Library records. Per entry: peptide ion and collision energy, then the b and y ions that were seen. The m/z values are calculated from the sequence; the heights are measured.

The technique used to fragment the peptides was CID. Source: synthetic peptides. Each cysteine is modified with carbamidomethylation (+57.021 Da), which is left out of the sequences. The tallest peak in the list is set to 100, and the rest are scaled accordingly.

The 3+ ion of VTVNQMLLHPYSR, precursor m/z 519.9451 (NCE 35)
  679.356 = 100.0 y11^2
  729.880 = 27.0 y12^2
  629.822 = 25.0 y10^2
  508.771 = 11.0 y8^2
  201.123 = 6.0 b2
  443.251 = 5.0 y7^2
  572.800 = 4.0 y9^2
  330.167 = 3.0 y5^2
  386.709 = 2.0 y6^2
  522.267 = 2.0 y4
  659.326 = 2.0 y5

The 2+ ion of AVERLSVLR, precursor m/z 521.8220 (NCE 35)
  372.248 = 100.0 y6^2
  868.525 = 62.2 b8
  175.119 = 42.7 y1
  587.388 = 42.7 y5
  755.441 = 35.4 b7
  474.303 = 30.5 y4
  456.257 = 25.6 b4
  436.769 = 15.9 y7^2
  288.203 = 13.4 y2
  656.373 = 12.2 b6
  486.303 = 9.8 y8^2
  387.271 = 8.5 y3
  569.341 = 8.5 b5
  171.113 = 4.9 b2
  300.155 = 3.7 b3
  434.766 = 3.7 b8^2
  328.690 = 2.4 b6^2
  378.224 = 1.2 b7^2
  743.489 = 1.2 y6

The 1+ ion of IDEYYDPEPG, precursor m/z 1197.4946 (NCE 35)
  1025.410 = 100.0 b8
  1122.463 = 32.0 b9
  799.314 = 30.0 b6
  514.214 = 7.0 y5
  399.187 = 6.0 y4
  684.288 = 6.0 b5
  969.384 = 5.0 y8
  677.278 = 4.0 y6
  521.224 = 3.0 b4
  840.341 = 2.0 y7
  896.367 = 2.0 b7